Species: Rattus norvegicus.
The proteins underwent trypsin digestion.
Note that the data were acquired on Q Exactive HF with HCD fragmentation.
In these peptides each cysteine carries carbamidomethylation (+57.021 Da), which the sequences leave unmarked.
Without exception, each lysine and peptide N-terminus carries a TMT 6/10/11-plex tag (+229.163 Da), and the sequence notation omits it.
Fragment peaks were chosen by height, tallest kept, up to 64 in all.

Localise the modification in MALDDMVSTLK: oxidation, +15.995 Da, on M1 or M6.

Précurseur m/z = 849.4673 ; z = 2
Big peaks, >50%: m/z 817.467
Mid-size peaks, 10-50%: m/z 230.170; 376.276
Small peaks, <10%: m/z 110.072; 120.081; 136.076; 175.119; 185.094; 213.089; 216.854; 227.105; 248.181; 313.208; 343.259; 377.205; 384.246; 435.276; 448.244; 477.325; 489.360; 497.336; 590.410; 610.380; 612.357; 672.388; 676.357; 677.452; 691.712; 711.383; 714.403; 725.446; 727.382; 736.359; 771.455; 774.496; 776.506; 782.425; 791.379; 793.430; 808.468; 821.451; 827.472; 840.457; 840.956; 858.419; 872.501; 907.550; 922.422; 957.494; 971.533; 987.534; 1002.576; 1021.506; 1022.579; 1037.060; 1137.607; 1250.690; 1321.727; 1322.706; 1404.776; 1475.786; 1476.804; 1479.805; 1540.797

ion(s): b1 at 377.205, y6 at 907.550 and y7 at 1022.579 | fits: M1 | does not fit: M6. M1 is the site: M(ox)ALDDMVSTLK.

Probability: 0.99
Identified fragments: 230.170 whole tag; 376.276 y1; 377.205 b1; 384.246 b2-CH4SO; 448.244 b2; 489.360 y2; 590.410 y3; 612.357 b4-CH4SO; 676.357 b4; 727.382 b5-CH4SO; 776.506 y5; 791.379 b5; 817.467 precursor-CH4SO++; 840.457 precursor-H2O++; 840.956 precursor-NH3++; 858.419 b6-CH4SO; 907.550 y6; 922.422 b6; 957.494 b7-CH4SO; 1022.579 y7; 1137.607 y8; 1250.690 y9; 1321.727 y10